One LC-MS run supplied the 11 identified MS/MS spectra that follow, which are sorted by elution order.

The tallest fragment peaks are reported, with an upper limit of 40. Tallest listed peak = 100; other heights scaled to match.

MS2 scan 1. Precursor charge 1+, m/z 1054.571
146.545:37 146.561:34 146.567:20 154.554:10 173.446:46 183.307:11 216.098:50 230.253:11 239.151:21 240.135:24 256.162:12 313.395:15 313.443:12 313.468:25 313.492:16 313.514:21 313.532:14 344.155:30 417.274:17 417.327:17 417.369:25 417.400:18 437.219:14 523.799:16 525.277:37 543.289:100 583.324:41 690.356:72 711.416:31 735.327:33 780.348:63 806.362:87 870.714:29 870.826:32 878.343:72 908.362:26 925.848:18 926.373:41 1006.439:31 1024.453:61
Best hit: SQQKAFFAK (very strong, 99%)
Bond coverage: 5 of 8; Source protein: T-complex protein 1 subunit eta (CCT7, Q99832)
Fragment assignments: [(216.10, "b2"), (344.16, "b3"), (437.22, "internal-AFFA"), (525.28, "b5-H2O"), (543.29, "b5"), (583.32, "y5"), (690.36, "b6"), (711.42, "y6")]

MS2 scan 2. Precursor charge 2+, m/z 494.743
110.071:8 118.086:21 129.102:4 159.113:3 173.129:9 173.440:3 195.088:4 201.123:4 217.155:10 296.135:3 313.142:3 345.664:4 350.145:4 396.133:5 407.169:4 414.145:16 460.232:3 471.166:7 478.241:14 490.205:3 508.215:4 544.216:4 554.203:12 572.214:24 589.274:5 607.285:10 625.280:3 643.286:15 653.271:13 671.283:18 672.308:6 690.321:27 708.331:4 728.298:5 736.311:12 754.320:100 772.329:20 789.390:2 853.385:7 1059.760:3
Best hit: M(+15.99)EHGTVTVV (very strong, 99%)
Bond coverage: 6 of 8; Source protein: Cell division control protein 45 homolog (CDC45, O75419)
Fragment assignments: [(110.07, "imm. H"), (118.09, "y1"), (173.13, "internal-TV-CO"), (195.09, "internal-HG"), (201.12, "internal-TV"), (217.16, "y2"), (296.14, "internal-HGT"), (350.15, "b3-CH4SO"), (396.13, "b3-H2O"), (407.17, "b4-CH4SO"), (414.15, "b3"), (471.17, "b4"), (508.22, "b5-CH4SO"), (544.22, "a5"), (554.20, "b5-H2O"), (572.21, "b5"), (607.29, "b6-CH4SO"), (643.29, "a6"), (653.27, "b6-H2O"), (671.28, "b6"), (708.33, "b7-CH4SO"), (754.32, "b7-H2O"), (772.33, "b7"), (853.39, "b8-H2O")]

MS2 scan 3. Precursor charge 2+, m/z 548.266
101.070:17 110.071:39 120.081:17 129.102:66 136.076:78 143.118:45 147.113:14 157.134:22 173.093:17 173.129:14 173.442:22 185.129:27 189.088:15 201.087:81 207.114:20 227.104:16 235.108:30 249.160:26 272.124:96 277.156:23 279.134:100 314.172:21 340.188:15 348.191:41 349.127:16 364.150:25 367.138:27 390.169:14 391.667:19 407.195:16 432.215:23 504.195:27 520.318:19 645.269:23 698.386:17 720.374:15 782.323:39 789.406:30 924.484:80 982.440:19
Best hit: LSLHNDHPY (strong, 95%)
Bond coverage: 4 of 8; Source protein: Host cell factor C1 regulator 1 (HCFC1R1, Q9NWW0)
Fragment assignments: [(110.07, "imm. H"), (136.08, "imm. Y"), (173.13, "a2"), (279.13, "y2"), (367.14, "internal-HND"), (391.67, "y6^2"), (504.20, "internal-HNDH"), (645.27, "y5"), (782.32, "y6"), (982.44, "y8")]

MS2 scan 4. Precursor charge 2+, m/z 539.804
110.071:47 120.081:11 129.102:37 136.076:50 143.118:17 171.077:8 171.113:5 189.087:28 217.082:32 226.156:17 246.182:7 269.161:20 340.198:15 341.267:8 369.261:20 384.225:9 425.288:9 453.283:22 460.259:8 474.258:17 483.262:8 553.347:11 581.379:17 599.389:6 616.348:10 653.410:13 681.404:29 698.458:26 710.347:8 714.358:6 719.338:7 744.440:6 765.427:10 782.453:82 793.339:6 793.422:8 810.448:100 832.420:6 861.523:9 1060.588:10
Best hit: RVIPSQEHL (very strong, 99%)
Bond coverage: 5 of 8; Source protein: Na(+)/H(+) exchange regulatory cofactor NHE-RF1 (NHERF1, O14745)
Fragment assignments: [(110.07, "imm. H"), (269.16, "y2"), (341.27, "a3"), (369.26, "b3"), (474.26, "b8^2"), (553.35, "b5"), (653.41, "a6"), (681.40, "b6"), (710.35, "y6"), (782.45, "a7"), (793.42, "b7-NH3"), (810.45, "b7")]
Likely interfering peptide: SEYPKNIKV/2 at m/z 539.30, with b2 217.08, y2 246.18, y6 698.46, b6 719.34, b7 832.42, y7 861.52

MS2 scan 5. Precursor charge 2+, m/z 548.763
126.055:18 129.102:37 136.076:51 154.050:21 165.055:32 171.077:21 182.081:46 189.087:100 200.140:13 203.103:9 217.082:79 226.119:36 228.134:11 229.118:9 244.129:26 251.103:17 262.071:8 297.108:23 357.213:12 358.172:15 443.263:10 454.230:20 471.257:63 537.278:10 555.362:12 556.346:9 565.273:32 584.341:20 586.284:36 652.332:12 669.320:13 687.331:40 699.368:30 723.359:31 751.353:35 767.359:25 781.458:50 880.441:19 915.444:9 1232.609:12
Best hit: SEIDKNIDY (very strong, 99%)
Bond coverage: 6 of 8; Source protein: Bromodomain adjacent to zinc finger domain protein 2B (BAZ2B, Q9UIF8)
Fragment assignments: [(136.08, "imm. Y"), (182.08, "y1"), (189.09, "a2"), (217.08, "b2"), (297.11, "y2"), (357.21, "internal-IDK"), (358.17, "internal-DKN"), (471.26, "internal-IDKN"), (652.33, "y5"), (669.32, "b6-H2O"), (687.33, "b6"), (767.36, "y6"), (880.44, "y7"), (915.44, "b8")]

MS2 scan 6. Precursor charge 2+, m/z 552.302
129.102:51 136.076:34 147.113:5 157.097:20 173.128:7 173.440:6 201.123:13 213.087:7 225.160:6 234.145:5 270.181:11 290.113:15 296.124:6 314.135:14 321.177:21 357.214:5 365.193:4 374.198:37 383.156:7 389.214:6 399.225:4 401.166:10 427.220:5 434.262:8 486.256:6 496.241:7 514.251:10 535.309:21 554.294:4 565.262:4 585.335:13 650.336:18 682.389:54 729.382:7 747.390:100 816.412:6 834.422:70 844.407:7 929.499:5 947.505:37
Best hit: GVLSPDTISSK (very strong, 99%)
Bond coverage: 9 of 10; Source protein: Centromere protein C (CENPC, Q03188)
Fragment assignments: [(129.10, "a2"), (147.11, "y1"), (157.10, "b2"), (173.13, "internal-LS-CO"), (201.12, "internal-LS"), (213.09, "internal-PD"), (234.15, "y2"), (270.18, "b3"), (296.12, "internal-PDT-H2O"), (314.14, "internal-PDT"), (321.18, "y3"), (357.21, "b4"), (365.19, "y7-H2O^2"), (374.20, "y7^2"), (401.17, "internal-SPDT"), (427.22, "internal-PDTI"), (434.26, "y4"), (514.25, "internal-PDTIS"), (535.31, "y5"), (650.34, "y6"), (729.38, "y7-H2O"), (747.39, "y7"), (816.41, "y8-H2O"), (834.42, "y8"), (929.50, "y9-H2O"), (947.51, "y9")]

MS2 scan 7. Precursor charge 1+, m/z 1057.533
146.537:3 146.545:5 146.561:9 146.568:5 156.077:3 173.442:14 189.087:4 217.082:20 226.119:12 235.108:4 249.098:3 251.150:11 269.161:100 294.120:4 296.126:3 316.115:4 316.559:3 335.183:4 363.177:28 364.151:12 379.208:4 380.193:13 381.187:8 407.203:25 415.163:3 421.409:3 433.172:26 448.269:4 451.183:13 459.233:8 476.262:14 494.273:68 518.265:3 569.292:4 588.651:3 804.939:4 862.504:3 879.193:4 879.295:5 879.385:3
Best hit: SEFSIPQHL (very strong, 99%)
Bond coverage: 5 of 8; Source protein: Suppressor of tumorigenicity 14 protein (ST14, Q9Y5Y6)
Fragment assignments: [(189.09, "a2"), (217.08, "b2"), (226.12, "internal-PQ"), (235.11, "internal-FS"), (251.15, "y2-H2O"), (269.16, "y2"), (363.18, "internal-PQH"), (364.15, "b3"), (379.21, "y3-H2O"), (433.17, "b4-H2O"), (451.18, "b4"), (476.26, "y4-H2O"), (494.27, "y4")]

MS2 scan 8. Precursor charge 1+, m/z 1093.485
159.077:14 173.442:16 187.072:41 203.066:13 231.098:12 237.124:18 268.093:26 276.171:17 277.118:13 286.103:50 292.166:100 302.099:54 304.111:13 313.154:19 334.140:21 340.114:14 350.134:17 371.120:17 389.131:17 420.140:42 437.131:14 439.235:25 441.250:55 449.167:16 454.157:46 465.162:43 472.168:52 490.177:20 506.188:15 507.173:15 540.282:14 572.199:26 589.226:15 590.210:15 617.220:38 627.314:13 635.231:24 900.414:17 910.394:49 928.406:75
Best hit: GEDSTYKFF (very strong, 99%)
Bond coverage: 7 of 8; Source protein: Large ribosomal subunit protein eL15 (RPL15, P61313)
Fragment assignments: [(159.08, "a2"), (187.07, "b2"), (302.10, "b3"), (313.15, "y2"), (371.12, "b4-H2O"), (389.13, "b4"), (439.24, "internal-YKF"), (441.25, "y3"), (472.17, "b5-H2O"), (490.18, "b5"), (540.28, "internal-TYKF"), (635.23, "b6-H2O"), (900.41, "a8"), (910.39, "b8-H2O"), (928.41, "b8")]

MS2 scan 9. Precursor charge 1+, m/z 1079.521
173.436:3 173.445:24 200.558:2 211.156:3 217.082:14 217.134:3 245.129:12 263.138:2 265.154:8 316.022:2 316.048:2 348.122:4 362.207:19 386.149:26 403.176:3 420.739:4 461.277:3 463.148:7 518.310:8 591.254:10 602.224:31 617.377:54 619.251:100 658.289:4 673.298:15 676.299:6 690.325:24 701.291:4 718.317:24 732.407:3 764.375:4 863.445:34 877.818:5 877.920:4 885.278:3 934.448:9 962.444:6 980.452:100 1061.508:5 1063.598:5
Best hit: SEMDRVPFV (very strong, 99%)
Bond coverage: 7 of 8; Source protein: Signal transducer and activator of transcription 6 (STAT6, P42226)
Fragment assignments: [(217.08, "b2"), (217.13, "internal-PF-CO"), (245.13, "internal-PF"), (265.15, "y2"), (348.12, "b3"), (362.21, "y3"), (403.18, "internal-MDR"), (461.28, "y4"), (463.15, "b4"), (591.25, "a5"), (602.22, "b5-NH3"), (617.38, "y5"), (619.25, "b5"), (690.33, "a6"), (701.29, "b6-NH3"), (718.32, "b6"), (732.41, "y6"), (863.45, "y7"), (934.45, "a8"), (962.44, "b8"), (1061.51, "parent-H2O")]

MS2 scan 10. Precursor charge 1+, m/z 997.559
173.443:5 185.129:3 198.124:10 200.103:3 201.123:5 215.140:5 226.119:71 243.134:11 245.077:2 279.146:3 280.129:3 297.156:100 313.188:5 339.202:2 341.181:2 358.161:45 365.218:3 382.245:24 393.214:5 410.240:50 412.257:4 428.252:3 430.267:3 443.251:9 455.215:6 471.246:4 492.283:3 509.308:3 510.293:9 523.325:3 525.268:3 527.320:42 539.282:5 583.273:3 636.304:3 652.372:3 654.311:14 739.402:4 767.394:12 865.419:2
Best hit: LEDIPQALV (very strong, 99%)
Bond coverage: 5 of 8; Source protein: CCR4-NOT transcription complex subunit 3 (CNOT3, O75175)
Fragment assignments: [(215.14, "a2"), (243.13, "b2"), (297.16, "internal-PQA"), (313.19, "internal-QAL"), (339.20, "internal-IPQ"), (358.16, "b3"), (410.24, "internal-IPQA"), (412.26, "y4-H2O"), (430.27, "y4"), (443.25, "a4"), (455.22, "internal-EDIP"), (471.25, "b4"), (510.29, "y5-NH3"), (527.32, "y5"), (739.40, "a7"), (767.39, "b7")]

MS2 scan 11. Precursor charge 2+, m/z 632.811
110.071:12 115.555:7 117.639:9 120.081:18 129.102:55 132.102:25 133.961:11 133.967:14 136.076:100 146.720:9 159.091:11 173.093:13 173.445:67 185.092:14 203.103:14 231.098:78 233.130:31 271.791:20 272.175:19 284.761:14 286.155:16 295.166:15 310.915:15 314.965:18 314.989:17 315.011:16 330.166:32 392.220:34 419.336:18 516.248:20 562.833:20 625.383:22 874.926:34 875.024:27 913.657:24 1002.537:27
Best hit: TEVWIEDPYI (very strong, 99%)
Bond coverage: 6 of 9; Source protein: MIT domain-containing protein 1 (MITD1, Q8WV92)
Fragment assignments: [(132.10, "y1"), (136.08, "imm. Y"), (159.09, "imm. W"), (203.10, "a2"), (231.10, "b2"), (295.17, "y2"), (330.17, "b3"), (392.22, "y3"), (516.25, "b4")]

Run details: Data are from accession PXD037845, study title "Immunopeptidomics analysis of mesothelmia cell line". Sample from Homo sapiens. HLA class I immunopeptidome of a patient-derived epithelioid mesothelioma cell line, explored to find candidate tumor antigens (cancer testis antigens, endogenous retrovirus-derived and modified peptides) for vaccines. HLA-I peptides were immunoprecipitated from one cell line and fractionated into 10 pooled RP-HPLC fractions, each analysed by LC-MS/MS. The peptides were measured without protease digestion. The experiment used Orbitrap Fusion as its mass spectrometer.